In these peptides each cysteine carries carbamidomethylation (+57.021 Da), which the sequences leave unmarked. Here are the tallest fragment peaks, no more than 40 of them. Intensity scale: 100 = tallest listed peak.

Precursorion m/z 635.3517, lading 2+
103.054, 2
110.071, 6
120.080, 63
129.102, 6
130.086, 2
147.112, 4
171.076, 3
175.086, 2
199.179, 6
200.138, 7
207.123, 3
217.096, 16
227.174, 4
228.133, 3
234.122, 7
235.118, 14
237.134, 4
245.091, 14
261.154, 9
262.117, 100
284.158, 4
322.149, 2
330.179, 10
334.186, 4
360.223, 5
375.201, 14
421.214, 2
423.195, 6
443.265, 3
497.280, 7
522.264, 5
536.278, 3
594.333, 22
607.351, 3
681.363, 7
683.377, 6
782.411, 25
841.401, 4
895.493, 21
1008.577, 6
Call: FNILTSPHVNK (confidence 0.99)
Modifications: none | Calculated mass: 1268.6877 Da | Matched intensity: 86% | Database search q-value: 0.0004 | Neutral mass: 1268.689 Da
Peak labels:
immonium H: 110.071
immonium F: 120.080
y1-H2O: 129.102
y1-NH3: 130.086
y1: 147.112
IL-CO internal: 199.179
NI-CO internal: 200.138
PH-CO internal: 207.123
IL internal: 227.174
NI internal: 228.133
a2: 234.122
PH internal: 235.118
HV internal: 237.134
b2-NH3: 245.091
y2: 261.154
b2: 262.117
SPH internal: 322.149
PHV internal: 334.186
y3: 360.223
b3: 375.201
SPHV internal: 421.214
TSPH internal: 423.195
y4: 497.280
y5: 594.333
y6: 681.363
y7: 782.411
y8: 895.493
y9: 1008.577

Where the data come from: Proteins were proteolysed with trypsin. The instrument in this experiment was Q Exactive. The software merged each recognised isotope cluster into one peak at charge 1.